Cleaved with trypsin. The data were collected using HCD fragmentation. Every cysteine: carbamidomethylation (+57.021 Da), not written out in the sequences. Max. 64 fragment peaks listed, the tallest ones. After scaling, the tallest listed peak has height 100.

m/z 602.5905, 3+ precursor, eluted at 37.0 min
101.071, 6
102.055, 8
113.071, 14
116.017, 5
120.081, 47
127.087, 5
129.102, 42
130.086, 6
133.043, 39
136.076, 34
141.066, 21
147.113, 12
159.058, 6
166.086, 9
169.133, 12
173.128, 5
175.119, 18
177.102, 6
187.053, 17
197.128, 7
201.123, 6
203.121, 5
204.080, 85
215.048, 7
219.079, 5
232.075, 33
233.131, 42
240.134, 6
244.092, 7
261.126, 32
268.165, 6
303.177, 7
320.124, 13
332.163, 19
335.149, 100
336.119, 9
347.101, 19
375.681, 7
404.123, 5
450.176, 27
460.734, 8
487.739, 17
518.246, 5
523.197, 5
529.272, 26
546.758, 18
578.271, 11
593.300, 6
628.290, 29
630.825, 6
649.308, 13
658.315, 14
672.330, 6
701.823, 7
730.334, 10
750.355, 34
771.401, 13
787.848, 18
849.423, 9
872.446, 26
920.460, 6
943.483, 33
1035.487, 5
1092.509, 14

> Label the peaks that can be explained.
imm F: 120.081
a1: 133.043
imm Y: 136.076
int VT-CO: 173.128
y1: 175.119
int VT: 201.123
a2: 204.080
b2: 232.075
int ADG: 244.092
int DGF: 320.124
y2: 335.149
int YGD: 336.119
b3: 347.101
y6^2: 375.681
b4: 404.123
y3: 450.176
y8^2: 460.734
y9^2: 518.246
y10^2: 546.758
y4: 578.271
y11^2: 628.290
y5: 649.308
y12^2: 701.823
y13^2: 730.334
y6: 750.355
y14^2: 787.848
y7: 849.423
y8: 920.460
y9: 1035.487
y10: 1092.509

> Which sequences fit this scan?
CADGFYGDAVTAKN(deam)CR
Confidence: secure, 99%
Other possibilities: none found

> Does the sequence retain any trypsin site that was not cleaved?
Yes, 1; the enzyme did not cut after K13.

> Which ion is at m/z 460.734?
m/z 460.734 is due to y8^2, that is, the last 8 residues (AVTAKNCR), charge 2+.

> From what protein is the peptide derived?
Laminin subunit alpha-1 (LAMA1, P25391), residues 885 to 900.

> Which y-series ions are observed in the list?
y1, y2, y3, y4, y5, y6, y7, y8, y9, y10, y11, y12, y13 and y14.